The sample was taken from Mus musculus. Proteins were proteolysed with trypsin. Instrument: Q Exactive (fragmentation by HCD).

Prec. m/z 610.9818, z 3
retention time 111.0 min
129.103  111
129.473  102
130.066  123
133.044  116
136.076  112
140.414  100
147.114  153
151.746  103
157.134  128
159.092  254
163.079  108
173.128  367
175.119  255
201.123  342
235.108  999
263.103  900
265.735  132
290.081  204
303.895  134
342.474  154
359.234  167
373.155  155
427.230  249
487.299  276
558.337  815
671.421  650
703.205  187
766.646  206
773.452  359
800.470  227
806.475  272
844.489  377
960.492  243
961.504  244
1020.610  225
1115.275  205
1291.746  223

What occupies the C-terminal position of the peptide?
Residue: arginine (R).

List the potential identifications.
VTWEGAQVC(cam)ELAQALR
Probability correct: 99%
Not ruled out: nothing close

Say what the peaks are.
y1: 175.119
y4: 487.299
y5: 558.337
y6: 671.421
y8: 960.492
b2: 201.123
a2: 173.128
imm C(cam): 133.044
imm W: 159.092

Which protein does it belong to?
Proto-oncogene vav (Vav1, P27870), residues 23 to 38.